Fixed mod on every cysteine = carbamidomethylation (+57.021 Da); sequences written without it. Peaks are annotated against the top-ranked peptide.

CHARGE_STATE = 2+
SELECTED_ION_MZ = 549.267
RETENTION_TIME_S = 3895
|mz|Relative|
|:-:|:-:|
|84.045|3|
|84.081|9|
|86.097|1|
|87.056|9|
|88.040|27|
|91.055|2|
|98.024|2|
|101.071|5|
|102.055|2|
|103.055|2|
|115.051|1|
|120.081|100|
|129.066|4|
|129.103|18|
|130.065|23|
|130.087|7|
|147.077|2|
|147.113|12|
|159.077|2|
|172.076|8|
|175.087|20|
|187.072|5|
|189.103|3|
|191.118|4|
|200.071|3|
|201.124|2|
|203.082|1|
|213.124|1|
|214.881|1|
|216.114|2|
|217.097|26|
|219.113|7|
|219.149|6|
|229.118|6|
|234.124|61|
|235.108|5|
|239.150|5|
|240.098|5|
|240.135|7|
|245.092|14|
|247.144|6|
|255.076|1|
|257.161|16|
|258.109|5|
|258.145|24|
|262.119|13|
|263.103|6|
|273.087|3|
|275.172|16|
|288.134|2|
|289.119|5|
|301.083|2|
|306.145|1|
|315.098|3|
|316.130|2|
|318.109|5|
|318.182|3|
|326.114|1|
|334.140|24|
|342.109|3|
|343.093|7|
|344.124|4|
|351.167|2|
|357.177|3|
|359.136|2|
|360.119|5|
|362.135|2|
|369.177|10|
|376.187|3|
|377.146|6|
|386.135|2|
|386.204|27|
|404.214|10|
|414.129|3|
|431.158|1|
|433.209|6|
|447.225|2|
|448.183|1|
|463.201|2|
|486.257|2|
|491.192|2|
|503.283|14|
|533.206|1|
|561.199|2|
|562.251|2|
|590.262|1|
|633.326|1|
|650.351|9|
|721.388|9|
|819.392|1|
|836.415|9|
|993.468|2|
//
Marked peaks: y1 (147.113), y2 (275.172), y3 (404.214), y4 (503.283), y5 (650.351), y6 (721.388), y7 (836.415), b2 (262.119), b3 (377.146), b4 (448.183), y1-H2O (129.103), y1-NH3 (130.087), y2-H2O (257.161), y2-NH3 (258.145), y3-H2O (386.204), y4-NH3 (486.257), y5-NH3 (633.326), y7-NH3 (819.392), b2-NH3 (245.092), b3-H2O (359.136), b3-NH3 (360.119), b4-NH3 (431.158), a1 (87.056), a2 (234.124), internal DA-CO (159.077), internal DA (187.072), internal AF-CO (191.118), internal VE-CO (201.124), internal AF (219.113), internal FV-CO (219.149), internal VE (229.118), internal FD-CO (235.108), internal EQ-H2O (240.098), internal FV (247.144), internal EQ (258.109), internal FD (263.103), internal AFV (318.182), internal FDA (334.140), internal VEQ (357.177), internal FVE (376.187), internal DAFV (433.209), internal AFVE (447.225), immonium E-H2O (84.045), immonium K-NH3 (84.081), immonium D (88.040), immonium Q (101.071), immonium E (102.055), immonium F (120.081)
Leading candidate: NFDAFVEQK, 0.99
Elemental formula: C50H72N12O16 | Intensity explained: 74% | Source protein: Aerobic glycerol-3-phosphate dehydrogenase (glpD, Q99UH2) | Location: 422-430 | Stretches of unproven order: N1-F2

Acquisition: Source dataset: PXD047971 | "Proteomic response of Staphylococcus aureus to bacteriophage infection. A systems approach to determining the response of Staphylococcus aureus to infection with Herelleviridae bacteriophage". Sample organism: Staphylococcus aureus. Sample details: strain: SA191REV (sequence type 239); material: cells; medium: LB. Digested with trypsin. For these measurements the instrument was Q Exactive HF.